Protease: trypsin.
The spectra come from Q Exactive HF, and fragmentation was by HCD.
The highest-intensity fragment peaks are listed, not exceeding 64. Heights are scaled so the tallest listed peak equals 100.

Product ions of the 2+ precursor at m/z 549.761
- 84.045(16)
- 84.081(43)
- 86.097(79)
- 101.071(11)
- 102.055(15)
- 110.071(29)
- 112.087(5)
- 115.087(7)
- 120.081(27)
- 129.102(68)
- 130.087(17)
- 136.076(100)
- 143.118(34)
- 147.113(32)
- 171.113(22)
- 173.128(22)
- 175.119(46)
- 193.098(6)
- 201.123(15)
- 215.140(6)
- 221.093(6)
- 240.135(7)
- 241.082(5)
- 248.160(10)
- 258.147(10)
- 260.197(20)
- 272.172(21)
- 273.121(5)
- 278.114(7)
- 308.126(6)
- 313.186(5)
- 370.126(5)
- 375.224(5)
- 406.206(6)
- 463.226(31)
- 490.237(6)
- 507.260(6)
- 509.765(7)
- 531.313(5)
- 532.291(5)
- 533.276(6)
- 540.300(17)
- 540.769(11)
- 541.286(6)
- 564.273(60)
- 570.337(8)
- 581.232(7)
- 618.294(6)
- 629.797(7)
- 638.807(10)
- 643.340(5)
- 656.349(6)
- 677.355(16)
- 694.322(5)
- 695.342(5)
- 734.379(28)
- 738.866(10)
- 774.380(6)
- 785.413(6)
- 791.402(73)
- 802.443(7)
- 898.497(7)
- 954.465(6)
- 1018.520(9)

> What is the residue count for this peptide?
12 amino acid residues.

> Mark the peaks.
y1 175.12; y4 406.21; y5 463.23; y6 564.27; y7 677.36; y8 734.38; y9 791.40; y10 954.47; b3 308.13; y9-NH3 774.38; b7-H2O 618.29; int(GL-CO) 143.12; int(GL) 171.11; int(GY-CO) 193.10; int(LT) 215.14; int(GY) 221.09; int(GYG) 278.11; Imm-L/I 86.10; Imm-R-NH3 112.09; Imm-Y 136.08

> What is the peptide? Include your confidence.
1. SGYGGLTGGSSR (99%)